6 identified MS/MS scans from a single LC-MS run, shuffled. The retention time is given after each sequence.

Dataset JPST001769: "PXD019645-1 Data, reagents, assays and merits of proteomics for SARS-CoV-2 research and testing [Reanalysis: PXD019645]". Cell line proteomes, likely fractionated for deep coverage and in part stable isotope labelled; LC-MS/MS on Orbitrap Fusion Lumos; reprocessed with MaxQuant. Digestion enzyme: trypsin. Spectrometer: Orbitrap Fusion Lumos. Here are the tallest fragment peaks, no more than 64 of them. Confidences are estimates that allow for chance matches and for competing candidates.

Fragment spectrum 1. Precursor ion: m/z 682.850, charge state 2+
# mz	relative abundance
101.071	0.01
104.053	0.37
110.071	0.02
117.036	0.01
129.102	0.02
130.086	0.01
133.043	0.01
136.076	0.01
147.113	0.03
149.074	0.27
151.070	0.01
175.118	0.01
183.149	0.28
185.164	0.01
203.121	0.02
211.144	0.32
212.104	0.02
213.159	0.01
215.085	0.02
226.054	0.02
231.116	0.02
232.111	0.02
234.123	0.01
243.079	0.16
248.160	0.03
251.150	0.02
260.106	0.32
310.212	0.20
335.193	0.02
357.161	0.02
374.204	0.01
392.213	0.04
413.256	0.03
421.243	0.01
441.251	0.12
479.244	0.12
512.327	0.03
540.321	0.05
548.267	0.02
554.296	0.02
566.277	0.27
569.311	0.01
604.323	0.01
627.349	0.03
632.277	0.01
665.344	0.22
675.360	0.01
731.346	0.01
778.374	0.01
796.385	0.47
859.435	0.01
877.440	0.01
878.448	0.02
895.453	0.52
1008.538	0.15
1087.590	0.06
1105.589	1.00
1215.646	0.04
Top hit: MQPLVMVSSGSTK 99%
Peak annotations:
imm Q	101.071
imm M	104.053
y1-H2O	129.102
y1-NH3	130.086
y1	147.113
internal-PL-CO	183.149
internal-LV-CO	185.164
internal-VM-CO	203.121
internal-PL	211.144
internal-LV	213.159
internal-VM	231.116
a2	232.111
b2-NH3	243.079
y2	248.160
b2	260.106
internal-PLV	310.212
y3	335.193
b3	357.161
y4-H2O	374.204
y4	392.213
internal-PLVM	441.251
y5	479.244
internal-PLVMV	540.321
y6-H2O	548.267
y6	566.277
b5	569.311
internal-PLVMVS	627.349
y7	665.344
y8-H2O	778.374
y8	796.385
y9-H2O	877.440
y9-H2O iso1	878.448
y9	895.453
y10	1008.538
y11-H2O	1087.590
y11	1105.589
y12-H2O	1215.646
Eluted at 9.5 min

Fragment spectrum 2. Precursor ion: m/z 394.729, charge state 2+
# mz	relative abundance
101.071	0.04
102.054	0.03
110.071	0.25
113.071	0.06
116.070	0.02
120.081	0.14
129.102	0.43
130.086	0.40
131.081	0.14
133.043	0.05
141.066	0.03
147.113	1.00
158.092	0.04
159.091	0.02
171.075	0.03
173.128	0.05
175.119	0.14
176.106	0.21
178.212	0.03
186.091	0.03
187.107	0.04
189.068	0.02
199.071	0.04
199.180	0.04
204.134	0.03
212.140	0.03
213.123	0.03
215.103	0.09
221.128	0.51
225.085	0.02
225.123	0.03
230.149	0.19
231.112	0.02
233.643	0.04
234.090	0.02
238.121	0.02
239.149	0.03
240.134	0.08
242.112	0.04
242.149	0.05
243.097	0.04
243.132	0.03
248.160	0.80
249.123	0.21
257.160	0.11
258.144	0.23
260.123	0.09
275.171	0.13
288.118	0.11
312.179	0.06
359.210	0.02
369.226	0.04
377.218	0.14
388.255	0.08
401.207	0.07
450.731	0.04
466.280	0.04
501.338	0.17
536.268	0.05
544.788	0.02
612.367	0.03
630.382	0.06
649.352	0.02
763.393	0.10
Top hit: TGELIQK 99%
Peak annotations:
imm Q	101.071
imm E	102.054
y1-H2O	129.102
y1-NH3	130.086
a2	131.081
b2-H2O	141.066
y1	147.113
y2-H2O	257.160
y2-NH3	258.144
a3	260.123
y2	275.171
b3	288.118
y3	388.255
b4	401.207
y4	501.338
y5-H2O	612.367
y5	630.382
Eluted at 5.1 min

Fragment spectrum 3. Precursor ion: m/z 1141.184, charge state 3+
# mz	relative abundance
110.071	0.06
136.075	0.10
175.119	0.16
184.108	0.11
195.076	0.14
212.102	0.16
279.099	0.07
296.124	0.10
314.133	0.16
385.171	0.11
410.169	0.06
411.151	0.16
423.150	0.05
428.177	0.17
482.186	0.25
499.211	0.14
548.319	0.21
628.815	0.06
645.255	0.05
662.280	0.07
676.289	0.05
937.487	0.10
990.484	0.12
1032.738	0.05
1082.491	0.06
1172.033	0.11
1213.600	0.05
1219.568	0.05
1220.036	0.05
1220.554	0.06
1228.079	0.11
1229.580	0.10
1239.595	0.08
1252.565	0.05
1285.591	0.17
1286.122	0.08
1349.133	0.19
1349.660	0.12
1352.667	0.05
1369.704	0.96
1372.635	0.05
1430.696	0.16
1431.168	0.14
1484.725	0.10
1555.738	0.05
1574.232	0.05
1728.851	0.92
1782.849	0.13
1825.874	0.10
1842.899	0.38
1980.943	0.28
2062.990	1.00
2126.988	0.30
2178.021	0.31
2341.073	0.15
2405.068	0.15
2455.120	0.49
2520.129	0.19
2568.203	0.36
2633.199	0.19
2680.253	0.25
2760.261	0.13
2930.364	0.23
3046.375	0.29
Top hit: NPTDAYQLNYDM[Oxidation]HNPFDIC[Carbamidomethyl]AASYRPIYR 99%
Peak annotations:
imm H	110.071
imm Y	136.075
y1	175.119
a2	184.108
b2-NH3	195.076
b2	212.102
internal-YD	279.099
b3-NH3	296.124
internal-PTD	314.133
internal-PTDA	385.171
b4-H2O	410.169
b4-NH3	411.151
b4	428.177
b5-NH3	482.186
b5	499.211
y4	548.319
y10++	628.815
b6-NH3	645.255
b6	662.280
internal-PTDAYQ	676.289
y7-NH3	937.487
y16++	990.484
y10-NH3	1239.595
y11-NH3	1352.667
y11	1369.704
y12	1484.725
y14	1728.851
y15-NH3	1825.874
y15	1842.899
y17-CH4SO	2062.990
y17	2126.988
y18-CH4SO	2178.021
y19-CH4SO	2341.073
y19	2405.068
y20-CH4SO	2455.120
y21-CH4SO	2568.203
y22	2760.261
y24-CH4SO	2930.364
Eluted at 12.2 min

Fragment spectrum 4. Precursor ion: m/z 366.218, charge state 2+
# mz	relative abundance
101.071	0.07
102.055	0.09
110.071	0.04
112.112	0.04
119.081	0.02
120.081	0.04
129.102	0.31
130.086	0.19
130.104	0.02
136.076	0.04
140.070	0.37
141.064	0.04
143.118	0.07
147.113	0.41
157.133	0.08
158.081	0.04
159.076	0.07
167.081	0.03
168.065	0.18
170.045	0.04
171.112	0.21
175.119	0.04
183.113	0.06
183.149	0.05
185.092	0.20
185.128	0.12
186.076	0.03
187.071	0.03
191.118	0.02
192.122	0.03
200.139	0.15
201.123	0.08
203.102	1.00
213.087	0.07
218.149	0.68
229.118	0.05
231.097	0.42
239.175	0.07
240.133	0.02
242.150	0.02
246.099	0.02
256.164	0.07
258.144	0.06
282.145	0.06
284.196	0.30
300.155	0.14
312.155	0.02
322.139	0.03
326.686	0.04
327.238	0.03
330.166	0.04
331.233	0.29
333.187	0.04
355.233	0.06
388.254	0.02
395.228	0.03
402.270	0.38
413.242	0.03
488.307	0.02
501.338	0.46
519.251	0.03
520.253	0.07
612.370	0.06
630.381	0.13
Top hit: TEVALAK 99%
Peak annotations:
imm E	102.055
y1-H2O	129.102
y1-NH3	130.086
y1-H2O iso1	130.104
internal-VA-CO	143.118
y1	147.113
internal-AL-CO	157.133
internal-VA	171.112
internal-AL	185.128
y2-H2O	200.139
y2-NH3	201.123
a2	203.102
b2-H2O	213.087
y2	218.149
internal-EV	229.118
b2	231.097
internal-ALA	256.164
internal-EVA-H2O	282.145
internal-VAL	284.196
internal-EVA	300.155
b3-H2O	312.155
b3	330.166
y3	331.233
internal-VALA	355.233
y4	402.270
internal-EVAL	413.242
y5	501.338
y6-H2O	612.370
y6	630.381
Eluted at 4.7 min

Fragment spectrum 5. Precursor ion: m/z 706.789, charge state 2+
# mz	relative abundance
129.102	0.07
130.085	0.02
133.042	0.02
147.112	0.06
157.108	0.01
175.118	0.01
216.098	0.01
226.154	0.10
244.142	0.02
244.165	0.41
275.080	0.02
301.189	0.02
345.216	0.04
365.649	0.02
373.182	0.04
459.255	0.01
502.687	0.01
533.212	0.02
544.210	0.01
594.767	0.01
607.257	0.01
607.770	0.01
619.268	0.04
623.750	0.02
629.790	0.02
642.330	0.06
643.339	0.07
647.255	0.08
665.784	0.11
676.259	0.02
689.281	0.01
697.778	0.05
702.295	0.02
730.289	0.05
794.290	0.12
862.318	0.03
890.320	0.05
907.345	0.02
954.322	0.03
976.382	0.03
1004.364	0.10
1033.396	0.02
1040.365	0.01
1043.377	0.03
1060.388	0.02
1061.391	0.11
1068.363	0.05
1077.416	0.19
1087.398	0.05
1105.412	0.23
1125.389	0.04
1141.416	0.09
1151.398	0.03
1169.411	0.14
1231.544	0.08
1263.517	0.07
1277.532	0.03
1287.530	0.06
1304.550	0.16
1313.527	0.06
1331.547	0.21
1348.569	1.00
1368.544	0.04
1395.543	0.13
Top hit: RSEC[Carbamidomethyl]NM[Oxidation]C[Carbamidomethyl]NTPK 99%
Peak annotations:
y1-H2O	129.102
y1-NH3	130.085
imm C(cam)	133.042
y1	147.112
y2-H2O	226.154
b2	244.142
y2	244.165
y3	345.216
b3	373.182
y4	459.255
b4	533.212
b5	647.255
precursor-H2O++	697.778
b6-CH4SO	730.289
b6	794.290
b7-CH4SO	890.320
b7	954.322
b8-CH4SO	1004.364
a8	1040.365
b8	1068.363
b9-CH4SO	1105.412
a9	1141.416
b9-H2O	1151.398
b9	1169.411
Eluted at 2.3 min

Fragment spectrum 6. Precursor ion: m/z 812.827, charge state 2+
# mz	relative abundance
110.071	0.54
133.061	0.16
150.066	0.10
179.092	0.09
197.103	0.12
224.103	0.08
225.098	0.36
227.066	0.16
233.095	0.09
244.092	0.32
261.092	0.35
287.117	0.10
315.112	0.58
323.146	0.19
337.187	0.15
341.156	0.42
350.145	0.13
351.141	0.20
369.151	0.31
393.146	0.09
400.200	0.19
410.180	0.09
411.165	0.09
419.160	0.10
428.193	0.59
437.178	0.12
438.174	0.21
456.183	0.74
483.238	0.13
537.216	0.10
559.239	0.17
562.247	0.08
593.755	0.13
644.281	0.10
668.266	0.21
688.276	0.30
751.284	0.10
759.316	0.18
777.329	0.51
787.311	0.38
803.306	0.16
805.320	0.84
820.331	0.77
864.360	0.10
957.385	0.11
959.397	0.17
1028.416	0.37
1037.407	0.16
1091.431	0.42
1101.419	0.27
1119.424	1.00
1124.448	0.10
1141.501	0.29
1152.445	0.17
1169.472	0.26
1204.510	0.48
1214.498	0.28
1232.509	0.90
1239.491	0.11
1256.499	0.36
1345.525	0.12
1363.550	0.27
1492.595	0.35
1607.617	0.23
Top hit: GSSHSPDHPGC[Carbamidomethyl]LMEN 99%
Peak annotations:
imm H	110.071
y1	133.061
internal-SH-CO	197.103
internal-SH	225.098
internal-ME-CO	233.095
y2-H2O	244.092
internal-ME	261.092
internal-PGC[Carbamidomethyl]	315.112
a4	341.156
internal-PDH	350.145
b4-H2O	351.141
b4	369.151
y3	393.146
internal-PGC[Carbamidomethyl]L	428.193
internal-HSPD	437.178
b5-H2O	438.174
b5	456.183
internal-PGC[Carbamidomethyl]LM	559.239
b7	668.266
y12-H2O++	688.276
a8	777.329
b8-H2O	787.311
y7-NH3	803.306
b8	805.320
y7	820.331
y8	957.385
b10	959.397
a11	1091.431
b11-H2O	1101.419
b11	1119.424
y10-NH3	1152.445
y10	1169.472
a12	1204.510
b12-H2O	1214.498
b12	1232.509
y11	1256.499
b13-H2O	1345.525
b13	1363.550
b14	1492.595
Eluted at 4.8 min